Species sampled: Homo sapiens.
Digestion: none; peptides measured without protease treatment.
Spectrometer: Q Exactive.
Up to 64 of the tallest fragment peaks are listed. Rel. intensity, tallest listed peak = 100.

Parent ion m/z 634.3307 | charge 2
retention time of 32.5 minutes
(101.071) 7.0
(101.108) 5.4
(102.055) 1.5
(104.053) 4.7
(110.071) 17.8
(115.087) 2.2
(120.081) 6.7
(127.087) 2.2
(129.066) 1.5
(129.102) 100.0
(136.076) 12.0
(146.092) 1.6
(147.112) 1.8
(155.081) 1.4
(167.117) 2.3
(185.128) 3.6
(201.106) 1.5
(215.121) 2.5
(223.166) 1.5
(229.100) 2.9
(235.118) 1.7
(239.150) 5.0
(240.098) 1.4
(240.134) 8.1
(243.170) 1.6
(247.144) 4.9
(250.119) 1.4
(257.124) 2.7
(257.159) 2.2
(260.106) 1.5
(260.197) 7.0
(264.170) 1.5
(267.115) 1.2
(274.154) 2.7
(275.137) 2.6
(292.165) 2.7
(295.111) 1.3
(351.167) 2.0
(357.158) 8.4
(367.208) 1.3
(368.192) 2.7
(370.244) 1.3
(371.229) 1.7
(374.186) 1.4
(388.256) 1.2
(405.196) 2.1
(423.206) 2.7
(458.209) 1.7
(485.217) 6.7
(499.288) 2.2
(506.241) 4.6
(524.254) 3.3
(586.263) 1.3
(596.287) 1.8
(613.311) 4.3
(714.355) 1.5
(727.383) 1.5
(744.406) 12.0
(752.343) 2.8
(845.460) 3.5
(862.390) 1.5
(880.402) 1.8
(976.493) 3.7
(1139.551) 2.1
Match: KYMTPMQQKL
ID confidence: 0.99
Chemical formula: C56H94N14O15S2
Backbone bonds with an ion: 7 of 9
Source protein: Protein polybromo-1 (PBRM1, Q86U86)
Taxon: Homo sapiens
Precursor neutral mass: 1266.647 Da
Fragment matches:
(101.071) 7.0 imm Q
(101.108) 5.4 a1
(102.055) 1.5 unassigned
(104.053) 4.7 imm M
(110.071) 17.8 unassigned
(115.087) 2.2 unassigned
(120.081) 6.7 unassigned
(127.087) 2.2 unassigned
(129.066) 1.5 unassigned
(129.102) 100.0 unassigned
(136.076) 12.0 imm Y
(146.092) 1.6 unassigned
(147.112) 1.8 unassigned
(155.081) 1.4 unassigned
(167.117) 2.3 unassigned
(185.128) 3.6 unassigned
(201.106) 1.5 unassigned
(215.121) 2.5 unassigned
(223.166) 1.5 unassigned
(229.100) 2.9 unassigned
(235.118) 1.7 unassigned
(239.150) 5.0 unassigned
(240.098) 1.4 unassigned
(240.134) 8.1 unassigned
(243.170) 1.6 y2-NH3
(247.144) 4.9 unassigned
(250.119) 1.4 unassigned
(257.124) 2.7 unassigned
(257.159) 2.2 unassigned
(260.106) 1.5 unassigned
(260.197) 7.0 y2
(264.170) 1.5 a2
(267.115) 1.2 unassigned
(274.154) 2.7 b2-H2O
(275.137) 2.6 b2-NH3
(292.165) 2.7 b2
(295.111) 1.3 unassigned
(351.167) 2.0 unassigned
(357.158) 8.4 internal PMQ
(367.208) 1.3 unassigned
(368.192) 2.7 unassigned
(370.244) 1.3 y3-H2O
(371.229) 1.7 y3-NH3
(374.186) 1.4 unassigned
(388.256) 1.2 y3
(405.196) 2.1 b3-H2O
(423.206) 2.7 b3
(458.209) 1.7 internal TPMQ
(485.217) 6.7 internal PMQQ
(499.288) 2.2 y4-NH3
(506.241) 4.6 b4-H2O
(524.254) 3.3 b4
(586.263) 1.3 unassigned
(596.287) 1.8 unassigned
(613.311) 4.3 internal PMQQK
(714.355) 1.5 unassigned
(727.383) 1.5 y6-NH3
(744.406) 12.0 y6
(752.343) 2.8 b6
(845.460) 3.5 y7
(862.390) 1.5 b7-H2O
(880.402) 1.8 b7
(976.493) 3.7 y8
(1139.551) 2.1 y9